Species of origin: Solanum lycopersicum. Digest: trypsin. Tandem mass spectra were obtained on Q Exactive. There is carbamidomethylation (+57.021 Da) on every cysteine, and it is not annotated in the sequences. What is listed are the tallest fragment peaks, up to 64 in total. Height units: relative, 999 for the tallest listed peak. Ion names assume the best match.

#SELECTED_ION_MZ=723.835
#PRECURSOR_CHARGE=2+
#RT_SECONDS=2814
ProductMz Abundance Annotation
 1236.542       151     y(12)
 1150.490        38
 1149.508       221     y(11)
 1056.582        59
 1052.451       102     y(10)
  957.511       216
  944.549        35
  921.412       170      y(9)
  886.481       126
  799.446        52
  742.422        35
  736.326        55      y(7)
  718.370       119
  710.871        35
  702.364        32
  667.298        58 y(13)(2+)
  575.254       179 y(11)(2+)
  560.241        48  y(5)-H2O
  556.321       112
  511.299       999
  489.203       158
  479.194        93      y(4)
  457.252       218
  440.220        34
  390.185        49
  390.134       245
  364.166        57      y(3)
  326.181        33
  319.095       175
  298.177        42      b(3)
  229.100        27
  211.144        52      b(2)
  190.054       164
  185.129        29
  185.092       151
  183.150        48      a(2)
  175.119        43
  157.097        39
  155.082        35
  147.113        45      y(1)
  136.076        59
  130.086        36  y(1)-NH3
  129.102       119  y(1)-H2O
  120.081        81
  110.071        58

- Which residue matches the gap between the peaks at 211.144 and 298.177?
  Spacing 87.033 -> serine (S), residue mass 87.032.

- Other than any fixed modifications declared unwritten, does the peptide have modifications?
  None to report.

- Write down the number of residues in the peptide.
  14 amino acid residues.

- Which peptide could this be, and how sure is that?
  LPSPMGQSAVDCGK - 90%

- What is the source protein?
  Aspartic proteinase (A0A3Q7F5Y3), residues 446 to 459.

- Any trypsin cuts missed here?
  Count: 0.

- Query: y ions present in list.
  y1, y3, y4, y7, y9, y10, y11, y12 and y13.

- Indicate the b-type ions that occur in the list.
  b2 and b3.